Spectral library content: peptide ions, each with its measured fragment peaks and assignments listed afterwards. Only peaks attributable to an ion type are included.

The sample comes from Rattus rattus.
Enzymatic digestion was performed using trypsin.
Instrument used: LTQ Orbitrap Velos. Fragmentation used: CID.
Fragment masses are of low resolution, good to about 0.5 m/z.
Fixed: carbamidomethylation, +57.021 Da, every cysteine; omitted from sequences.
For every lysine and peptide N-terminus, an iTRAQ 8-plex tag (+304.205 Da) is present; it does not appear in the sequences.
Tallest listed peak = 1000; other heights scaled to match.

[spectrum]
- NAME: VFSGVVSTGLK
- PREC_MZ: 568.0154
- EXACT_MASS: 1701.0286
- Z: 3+
"m/e","rel_int","ion"
"404.37","160","b1"
"438.39","60","b6-H2O 2+"
"451.38","1000","y1"
"452.38","160","y1 13C"
"620.46","153","b3-H2O"
"621.47","446","y3"
"626.33","215","b10 2+"
"695.50","116","b4"
"722.60","71","y4"
"794.60","329","b5"
"809.59","83","y5"
"893.66","235","b6"
"1138.76","86","b9"
Est. probability: 0.99

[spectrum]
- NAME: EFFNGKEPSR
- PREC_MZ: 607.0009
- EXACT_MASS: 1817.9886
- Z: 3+
"m/e","rel_int","ion"
"359.34","1000","y3"
"360.31","225","y3 13C"
"434.35","802","b1"
"488.31","208","y4"
"489.39","350","y6 2+"
"581.37","479","b2"
"620.09","226","y8 2+"
"666.69","349","b6 2+"
"693.65","903","y9 2+"
"730.89","679","b7 2+"
"842.45","202","b4"
Est. probability: 0.95